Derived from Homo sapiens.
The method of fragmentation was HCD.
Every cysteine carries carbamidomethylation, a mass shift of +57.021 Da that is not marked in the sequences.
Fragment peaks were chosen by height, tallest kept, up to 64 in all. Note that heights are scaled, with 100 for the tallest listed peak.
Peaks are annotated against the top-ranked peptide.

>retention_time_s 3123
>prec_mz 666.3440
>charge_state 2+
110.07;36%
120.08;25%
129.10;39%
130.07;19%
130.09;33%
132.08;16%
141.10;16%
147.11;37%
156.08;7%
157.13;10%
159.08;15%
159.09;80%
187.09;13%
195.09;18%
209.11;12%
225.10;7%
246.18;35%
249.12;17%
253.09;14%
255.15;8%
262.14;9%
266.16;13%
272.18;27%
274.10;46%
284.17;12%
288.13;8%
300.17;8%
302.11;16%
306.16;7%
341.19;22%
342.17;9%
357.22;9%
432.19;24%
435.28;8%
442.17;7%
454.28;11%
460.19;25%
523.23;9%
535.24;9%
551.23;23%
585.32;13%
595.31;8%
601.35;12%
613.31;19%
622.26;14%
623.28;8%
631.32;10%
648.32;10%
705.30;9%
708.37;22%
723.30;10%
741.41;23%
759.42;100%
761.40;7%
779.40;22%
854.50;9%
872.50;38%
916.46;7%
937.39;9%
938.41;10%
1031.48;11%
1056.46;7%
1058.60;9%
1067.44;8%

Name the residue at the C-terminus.
The residue is lysine (K).

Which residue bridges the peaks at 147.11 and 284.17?
The match is histidine (H): gap 137.06, residue mass 137.06.

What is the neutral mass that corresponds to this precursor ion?
Neutral mass: 1330.673 Da; formula: (m/z − 1.00728) × 2.

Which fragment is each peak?
| m/z | ion |
|---|---|
| 147.11 | y1 +K |
| 284.17 | y2 +H |
| 341.19 | y3 +G |
| 454.28 | y4 +L |
| 601.35 | y5 +F |
| 759.42 | y7 +GT |
| 872.50 | y8 +I |
| 159.08 | b2 +TG |
| 274.10 | b3 +D |
| 460.19 | b4 +W |
| 129.10 | y1-H2O |
| 130.09 | y1-NH3 |
| 266.16 | y2-H2O |
| 741.41 | y7-H2O |
| 854.50 | y8-H2O |
| 442.17 | b4-H2O |
| 432.19 | a4 |
| 195.09 | internal GH |
| 249.12 | internal TF |
| 272.18 | internal WI-CO |
| 300.17 | internal WI |
| 302.11 | internal DW |
| 110.07 | Imm-H |
| 120.08 | Imm-F |
| 159.09 | Imm-W |

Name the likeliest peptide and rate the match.
TGDWIGTFLGHK
Reliability: almost certain

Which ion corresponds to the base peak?
m/z 759.42 = y7; the last 7 residues (GTFLGHK), charge 1+.

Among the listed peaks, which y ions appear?
y1, y2, y3, y4, y5, y7 and y8.

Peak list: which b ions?
b2, b3 and b4.

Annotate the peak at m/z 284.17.
It is y2 at m/z 284.17: the last 2 residues (HK), charge 1+.